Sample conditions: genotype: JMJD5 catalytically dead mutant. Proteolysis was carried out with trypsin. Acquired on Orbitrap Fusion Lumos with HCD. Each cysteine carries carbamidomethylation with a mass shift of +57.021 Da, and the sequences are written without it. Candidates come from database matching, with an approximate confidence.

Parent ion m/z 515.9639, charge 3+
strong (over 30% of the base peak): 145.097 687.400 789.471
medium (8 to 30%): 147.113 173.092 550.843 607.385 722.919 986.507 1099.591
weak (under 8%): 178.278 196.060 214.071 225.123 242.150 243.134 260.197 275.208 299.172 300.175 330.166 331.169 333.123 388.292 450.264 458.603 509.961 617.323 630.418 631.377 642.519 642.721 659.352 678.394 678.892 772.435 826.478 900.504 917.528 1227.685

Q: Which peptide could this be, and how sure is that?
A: TACLSRILQDLKK
Probability correct: 0.99

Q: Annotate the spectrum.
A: y1 (147.113), y2 (275.208), y3 (388.292), y5 (631.377), y9²⁺ (550.843), y10²⁺ (607.385), y11²⁺ (687.400), y11³⁺ (458.603), y12²⁺ (722.919), b2 (173.092), b3 (333.123), y11-H2O²⁺ (678.394), y11-NH3²⁺ (678.892), a2 (145.097), p-H2O³⁺ (509.961), int LQ (242.150)